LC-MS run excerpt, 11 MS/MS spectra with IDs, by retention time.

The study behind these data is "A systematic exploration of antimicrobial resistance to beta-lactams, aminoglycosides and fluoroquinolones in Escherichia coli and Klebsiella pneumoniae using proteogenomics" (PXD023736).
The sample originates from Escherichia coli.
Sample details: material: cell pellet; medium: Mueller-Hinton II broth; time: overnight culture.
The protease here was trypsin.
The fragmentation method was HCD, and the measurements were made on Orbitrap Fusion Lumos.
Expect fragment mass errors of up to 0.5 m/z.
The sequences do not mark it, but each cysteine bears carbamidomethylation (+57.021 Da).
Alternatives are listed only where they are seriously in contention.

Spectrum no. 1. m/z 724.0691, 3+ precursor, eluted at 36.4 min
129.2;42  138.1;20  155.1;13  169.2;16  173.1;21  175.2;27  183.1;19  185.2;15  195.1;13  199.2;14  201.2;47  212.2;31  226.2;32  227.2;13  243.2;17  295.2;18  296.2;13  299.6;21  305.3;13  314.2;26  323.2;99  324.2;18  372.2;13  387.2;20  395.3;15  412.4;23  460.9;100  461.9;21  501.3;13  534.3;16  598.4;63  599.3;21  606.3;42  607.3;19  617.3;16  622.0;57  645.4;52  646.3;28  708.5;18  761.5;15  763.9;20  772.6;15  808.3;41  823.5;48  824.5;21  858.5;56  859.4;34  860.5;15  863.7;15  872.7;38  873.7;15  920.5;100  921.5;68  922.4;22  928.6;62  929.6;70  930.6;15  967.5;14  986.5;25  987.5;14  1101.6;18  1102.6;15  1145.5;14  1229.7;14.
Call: EAILEAQSVKDKPSLIICR (confidence 99%)
Ion assignments: 173.1 [a2], 175.2 [y1], 183.1 [b2-H2O], 201.2 [b2], 314.2 [b3], 708.5 [y12++], 761.5 [y6], 772.6 [y13++], 808.3 [y14++], 858.5 [y7], 859.4 [y7 13C], 863.7 [y15-H2O++], 872.7 [y15++], 986.5 [y8], 987.5 [y8 13C], 1101.6 [y9], 1102.6 [y9 13C], 1229.7 [y10]

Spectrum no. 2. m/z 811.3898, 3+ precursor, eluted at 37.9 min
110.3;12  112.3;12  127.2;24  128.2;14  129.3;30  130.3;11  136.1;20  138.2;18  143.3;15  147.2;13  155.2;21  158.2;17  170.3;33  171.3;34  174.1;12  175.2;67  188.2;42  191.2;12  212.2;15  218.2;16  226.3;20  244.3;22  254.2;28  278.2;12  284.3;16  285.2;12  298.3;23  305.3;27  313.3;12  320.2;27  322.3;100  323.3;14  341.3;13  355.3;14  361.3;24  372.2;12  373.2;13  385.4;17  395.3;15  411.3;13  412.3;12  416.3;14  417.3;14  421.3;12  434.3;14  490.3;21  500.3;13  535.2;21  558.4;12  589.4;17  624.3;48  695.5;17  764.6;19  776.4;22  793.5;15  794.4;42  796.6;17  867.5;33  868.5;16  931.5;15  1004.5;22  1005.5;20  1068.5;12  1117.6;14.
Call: GPGEQDEQPAEILHGDM[+15.9949]VQPLR (confidence 90%)
Ion assignments: 155.2 [b2], 171.3 [b4++], 175.2 [y1], 212.2 [b3], 341.3 [b4], 385.4 [y3], 796.6 [y14++], 931.5 [y8], 1068.5 [y9]

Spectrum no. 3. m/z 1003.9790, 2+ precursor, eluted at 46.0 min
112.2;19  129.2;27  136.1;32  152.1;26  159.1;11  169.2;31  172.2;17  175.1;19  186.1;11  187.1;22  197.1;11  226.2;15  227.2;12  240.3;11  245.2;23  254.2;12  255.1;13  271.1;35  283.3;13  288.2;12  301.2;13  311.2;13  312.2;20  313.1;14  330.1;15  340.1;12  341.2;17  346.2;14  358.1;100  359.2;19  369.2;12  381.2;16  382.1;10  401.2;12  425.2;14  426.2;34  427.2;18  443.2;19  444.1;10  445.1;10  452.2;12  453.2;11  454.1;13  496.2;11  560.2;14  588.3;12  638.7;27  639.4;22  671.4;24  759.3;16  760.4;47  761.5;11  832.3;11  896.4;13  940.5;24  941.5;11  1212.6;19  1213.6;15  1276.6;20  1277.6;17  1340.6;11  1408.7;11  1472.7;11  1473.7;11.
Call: DANGIPVPM[+15.9949]TVDESIASM[+15.9949]K (confidence 90%)
Ion assignments: 129.2 [y1-H2O], 159.1 [a2], 169.2 [b2-H2O], 187.1 [b2], 301.2 [b3], 330.1 [a4], 340.1 [b4-H2O], 341.2 [b4-NH3], 358.1 [b4], 359.2 [b4 13C], 381.2 [y3], 443.2 [a5], 452.2 [y4], 454.1 [b5-NH3], 896.4 [y8], 1340.6 [y12]

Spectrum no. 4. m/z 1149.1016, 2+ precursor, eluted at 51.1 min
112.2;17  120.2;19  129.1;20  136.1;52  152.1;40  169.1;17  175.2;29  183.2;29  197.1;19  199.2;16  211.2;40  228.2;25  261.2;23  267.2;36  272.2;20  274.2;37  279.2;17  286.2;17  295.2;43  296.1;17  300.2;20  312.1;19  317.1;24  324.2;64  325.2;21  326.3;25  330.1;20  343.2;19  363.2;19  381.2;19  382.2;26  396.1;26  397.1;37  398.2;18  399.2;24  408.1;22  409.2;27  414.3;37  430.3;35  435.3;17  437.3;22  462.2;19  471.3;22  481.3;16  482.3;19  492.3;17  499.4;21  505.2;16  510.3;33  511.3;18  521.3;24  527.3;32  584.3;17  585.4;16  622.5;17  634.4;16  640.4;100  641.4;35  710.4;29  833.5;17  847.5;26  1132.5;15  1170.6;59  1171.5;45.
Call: QVDAIIVSTSLPPEHPFYQR (confidence 90%)
Ion assignments: 120.2 [imm(F)], 136.1 [imm(Y)], 175.2 [y1], 211.2 [b2-NH3], 228.2 [b2], 326.3 [b3-NH3], 343.2 [b3], 396.1 [b4-H2O], 397.1 [b4-NH3], 414.3 [b4], 499.4 [a5], 510.3 [b5-NH3], 527.3 [b5], 640.4 [b6], 641.4 [b6 13C], 710.4 [y5], 847.5 [y6], 1170.6 [y9], 1171.5 [y9 13C]

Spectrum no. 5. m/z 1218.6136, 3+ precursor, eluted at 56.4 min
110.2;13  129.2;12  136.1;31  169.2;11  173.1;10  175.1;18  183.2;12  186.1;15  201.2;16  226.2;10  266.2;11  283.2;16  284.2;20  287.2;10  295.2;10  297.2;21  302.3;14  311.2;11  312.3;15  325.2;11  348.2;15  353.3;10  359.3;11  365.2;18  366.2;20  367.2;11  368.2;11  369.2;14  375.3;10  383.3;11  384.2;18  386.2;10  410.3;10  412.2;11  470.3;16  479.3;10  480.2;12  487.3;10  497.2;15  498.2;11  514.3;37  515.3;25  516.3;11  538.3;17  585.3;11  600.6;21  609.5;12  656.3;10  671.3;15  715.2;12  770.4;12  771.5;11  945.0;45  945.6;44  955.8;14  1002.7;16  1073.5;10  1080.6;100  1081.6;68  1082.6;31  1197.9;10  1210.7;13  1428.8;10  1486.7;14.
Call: M[+15.9949]AEGPFPEHYEPIETPLGTNPLHPNVVSNPVVR (confidence 90%)
Ion assignments: 136.1 [imm(Y)], 175.1 [y1], 325.2 [b6++], 348.2 [b3], 470.3 [y4], 609.5 [y11++], 671.3 [y6], 770.4 [y7], 955.8 [y18++], 1002.7 [y27+++], 1080.6 [y10], 1081.6 [y10 13C]

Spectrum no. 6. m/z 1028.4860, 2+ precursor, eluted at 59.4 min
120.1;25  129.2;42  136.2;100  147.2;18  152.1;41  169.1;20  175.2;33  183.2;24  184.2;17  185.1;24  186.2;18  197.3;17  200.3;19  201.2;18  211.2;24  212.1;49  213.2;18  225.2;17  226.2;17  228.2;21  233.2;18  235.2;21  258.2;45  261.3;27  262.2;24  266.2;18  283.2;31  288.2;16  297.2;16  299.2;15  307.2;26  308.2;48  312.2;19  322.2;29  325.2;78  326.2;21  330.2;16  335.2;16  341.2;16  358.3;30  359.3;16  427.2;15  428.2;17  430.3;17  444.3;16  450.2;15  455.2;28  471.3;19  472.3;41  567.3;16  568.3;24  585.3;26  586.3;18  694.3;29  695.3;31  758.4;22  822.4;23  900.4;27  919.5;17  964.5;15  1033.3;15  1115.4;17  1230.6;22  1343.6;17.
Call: NPLFLLDEIDKM[+15.9949]SSDM[+15.9949]R (confidence 90%)
Ion assignments: 120.1 [imm(F)], 175.2 [y1], 212.1 [b2], 297.2 [a3], 307.2 [b3-H2O], 308.2 [b3-NH3], 322.2 [y2], 325.2 [b3], 444.3 [a4], 455.2 [b4-NH3], 472.3 [b4], 567.3 [b5-H2O], 568.3 [b5-NH3], 585.3 [b5], 758.4 [y6]

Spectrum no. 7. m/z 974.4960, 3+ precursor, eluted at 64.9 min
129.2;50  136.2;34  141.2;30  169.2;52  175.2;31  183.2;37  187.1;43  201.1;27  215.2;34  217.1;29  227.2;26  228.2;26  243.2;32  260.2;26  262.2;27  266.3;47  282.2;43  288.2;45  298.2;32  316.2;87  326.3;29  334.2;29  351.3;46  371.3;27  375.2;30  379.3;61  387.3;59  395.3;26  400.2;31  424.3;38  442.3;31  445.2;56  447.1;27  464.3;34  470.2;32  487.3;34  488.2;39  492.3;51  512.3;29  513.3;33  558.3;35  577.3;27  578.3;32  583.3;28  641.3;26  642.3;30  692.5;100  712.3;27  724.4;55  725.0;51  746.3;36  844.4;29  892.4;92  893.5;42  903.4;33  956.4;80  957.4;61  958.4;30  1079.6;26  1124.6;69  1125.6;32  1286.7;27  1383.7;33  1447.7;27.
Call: EGM[+15.9949]ELTQGLVTGELPPALLPIEEHGM[+15.9949]K (confidence 90%)
Ion assignments: 129.2 [y1-H2O], 187.1 [b2], 334.2 [b3 or y3-NH3], 351.3 [y3], 445.2 [b4-H2O], 470.2 [y4-H2O], 488.2 [y4], 577.3 [y16-H2O+++ or y16-NH3+++], 583.3 [y16+++], 724.4 [y13++], 746.3 [y6], 844.4 [b8-H2O], 956.4 [y8], 957.4 [y8 13C], 1079.6 [b21-H2O++], 1447.7 [y13]

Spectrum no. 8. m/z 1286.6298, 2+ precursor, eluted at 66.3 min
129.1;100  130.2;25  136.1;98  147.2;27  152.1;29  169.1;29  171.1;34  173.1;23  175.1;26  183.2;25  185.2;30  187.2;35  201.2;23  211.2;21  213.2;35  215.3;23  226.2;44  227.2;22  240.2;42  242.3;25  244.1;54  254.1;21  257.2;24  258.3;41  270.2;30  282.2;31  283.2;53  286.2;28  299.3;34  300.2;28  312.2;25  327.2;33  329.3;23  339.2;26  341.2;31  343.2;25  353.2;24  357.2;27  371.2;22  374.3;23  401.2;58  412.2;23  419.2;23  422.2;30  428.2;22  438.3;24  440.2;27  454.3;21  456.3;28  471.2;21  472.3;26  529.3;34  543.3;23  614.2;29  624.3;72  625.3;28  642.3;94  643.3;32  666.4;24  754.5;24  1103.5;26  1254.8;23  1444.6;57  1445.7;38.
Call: ADVDKLPIPDPEDELGYVM[+15.9949]NAVR (confidence 90%)
Ion assignments: 136.1 [imm(Y)], 169.1 [b2-H2O], 175.1 [y1], 187.2 [b2], 257.2 [y2-NH3], 258.3 [a3], 286.2 [b3], 327.2 [y3-H2O], 401.2 [b4], 529.3 [b5], 614.2 [a6], 624.3 [b6-H2O], 642.3 [b6], 643.3 [b6 13C]

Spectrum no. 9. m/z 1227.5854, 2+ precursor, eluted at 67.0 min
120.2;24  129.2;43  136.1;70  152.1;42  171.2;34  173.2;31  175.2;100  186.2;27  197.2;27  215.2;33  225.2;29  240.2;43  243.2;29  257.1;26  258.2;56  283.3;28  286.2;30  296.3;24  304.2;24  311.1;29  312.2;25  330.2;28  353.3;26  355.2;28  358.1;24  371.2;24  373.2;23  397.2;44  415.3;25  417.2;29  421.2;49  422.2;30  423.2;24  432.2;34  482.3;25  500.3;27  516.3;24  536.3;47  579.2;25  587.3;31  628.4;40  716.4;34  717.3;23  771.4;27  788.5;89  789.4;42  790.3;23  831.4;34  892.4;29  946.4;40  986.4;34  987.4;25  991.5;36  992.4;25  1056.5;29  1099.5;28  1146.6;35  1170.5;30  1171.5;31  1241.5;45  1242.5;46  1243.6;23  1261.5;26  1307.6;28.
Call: ELDGLSYEEIAAIM[+15.9949]DCPVGTVR (confidence 90%)
Ion assignments: 136.1 [imm(Y)], 175.2 [y1], 215.2 [a2], 225.2 [b2-H2O], 243.2 [b2], 257.1 [y2-NH3], 330.2 [a3], 358.1 [b3], 397.2 [b4-H2O], 415.3 [b4], 432.2 [y4], 500.3 [a5], 587.3 [a6], 628.4 [y6], 771.4 [y7-NH3], 788.5 [y7], 789.4 [y7 13C]

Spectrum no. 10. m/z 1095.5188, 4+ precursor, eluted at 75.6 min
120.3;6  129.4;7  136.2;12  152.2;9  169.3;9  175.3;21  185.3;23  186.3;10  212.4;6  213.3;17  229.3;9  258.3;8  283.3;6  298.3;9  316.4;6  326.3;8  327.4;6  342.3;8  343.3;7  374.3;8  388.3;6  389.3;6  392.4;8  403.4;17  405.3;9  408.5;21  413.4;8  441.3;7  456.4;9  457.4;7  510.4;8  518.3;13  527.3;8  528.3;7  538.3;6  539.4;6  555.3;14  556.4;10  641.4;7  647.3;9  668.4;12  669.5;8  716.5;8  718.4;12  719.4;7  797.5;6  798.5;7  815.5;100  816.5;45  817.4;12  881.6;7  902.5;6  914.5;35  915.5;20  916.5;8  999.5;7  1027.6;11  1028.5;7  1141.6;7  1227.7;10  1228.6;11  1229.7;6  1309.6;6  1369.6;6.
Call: IVEDM[+15.9949]ASGLSHYLADQGFDSLQEM[+15.9949]VGLANNNIVPAEDLDR (confidence 90%)
Ion assignments: 120.3 [imm(F)], 136.2 [imm(Y)], 175.3 [y1], 185.3 [a2], 213.3 [b2], 229.3 [b4++], 342.3 [b3], 403.4 [y3], 408.5 [y7++], 510.4 [b10++], 518.3 [y4], 647.3 [y5], 718.4 [y6], 719.4 [y6 13C], 797.5 [y7-H2O], 798.5 [y7-NH3], 815.5 [y7], 816.5 [y7 13C], 902.5 [b17++], 914.5 [y8], 915.5 [y8 13C], 1027.6 [y9], 1028.5 [y9 13C], 1141.6 [y10], 1369.6 [y12]

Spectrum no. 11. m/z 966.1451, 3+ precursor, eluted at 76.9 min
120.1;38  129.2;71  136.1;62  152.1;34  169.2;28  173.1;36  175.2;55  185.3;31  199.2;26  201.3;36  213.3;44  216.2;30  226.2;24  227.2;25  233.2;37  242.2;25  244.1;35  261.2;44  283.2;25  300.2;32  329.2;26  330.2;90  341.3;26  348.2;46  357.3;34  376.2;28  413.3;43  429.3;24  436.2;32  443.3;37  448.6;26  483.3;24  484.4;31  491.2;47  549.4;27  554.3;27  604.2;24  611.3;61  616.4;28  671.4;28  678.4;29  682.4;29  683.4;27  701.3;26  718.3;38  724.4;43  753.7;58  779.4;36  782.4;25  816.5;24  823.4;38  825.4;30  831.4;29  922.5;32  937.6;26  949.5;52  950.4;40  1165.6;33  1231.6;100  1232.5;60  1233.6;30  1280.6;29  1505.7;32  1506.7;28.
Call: LFSIVPDYDLNIM[+15.9949]QPGQGLTEITCR (confidence 90%)
Ion assignments: 120.1 [imm(F)], 136.1 [imm(Y)], 175.2 [y1], 233.2 [a2], 261.2 [b2], 329.2 [b6++], 330.2 [b3-H2O], 348.2 [b3], 436.2 [y3], 443.3 [b4-H2O], 549.4 [y4], 616.4 [y11++], 671.4 [y12-H2O++], 678.4 [y5], 753.7 [y13++], 779.4 [y6], 949.5 [y8], 950.4 [y8 13C], 1165.6 [b21-H2O++], 1231.6 [y11], 1232.5 [y11 13C]